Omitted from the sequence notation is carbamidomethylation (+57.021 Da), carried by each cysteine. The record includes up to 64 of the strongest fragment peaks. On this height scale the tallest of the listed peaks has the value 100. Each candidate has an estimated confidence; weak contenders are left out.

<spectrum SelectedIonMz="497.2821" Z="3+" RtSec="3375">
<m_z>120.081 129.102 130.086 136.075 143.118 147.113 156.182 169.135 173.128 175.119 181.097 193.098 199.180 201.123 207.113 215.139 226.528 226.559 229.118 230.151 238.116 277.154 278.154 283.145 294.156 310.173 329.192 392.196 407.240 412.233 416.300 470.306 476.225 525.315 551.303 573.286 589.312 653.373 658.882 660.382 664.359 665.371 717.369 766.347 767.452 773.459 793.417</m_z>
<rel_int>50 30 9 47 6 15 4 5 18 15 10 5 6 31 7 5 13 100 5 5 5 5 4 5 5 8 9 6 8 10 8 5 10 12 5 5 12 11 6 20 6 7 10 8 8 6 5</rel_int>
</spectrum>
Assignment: VGHLPVGIQIM(+15.99)GPR
Match confidence: almost certain, 99%
Modifications: oxidation on M11
Monoisotopic mass: 1488.8235 Da
Mass error: +0.6 ppm
Intensity explained: 26%
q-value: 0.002
Precursor neutral mass: 1488.824 Da
Labelled peaks: a(2)+ = 129.10 | y(1)+ = 175.12 | b(3)+ = 294.16 | y(3)+ = 329.19 | b(4)+ = 407.24 | y(4)-CH4SO+ = 412.23 | y(4)+ = 476.23 | y(5)-CH4SO+ = 525.32 | y(5)+ = 589.31 | y(6)-CH4SO+ = 653.37 | b(7)+ = 660.38 | y(6)+ = 717.37 | b(8)+ = 773.46

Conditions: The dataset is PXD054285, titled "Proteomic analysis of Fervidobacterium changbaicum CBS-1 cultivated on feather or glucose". The sample was sourced from Fervidobacterium changbaicum. Sample details: strain: CBS-1; genome: CP026721. Enzyme used for proteolysis: trypsin. What were the spectra measured on? Orbitrap Exploris 480.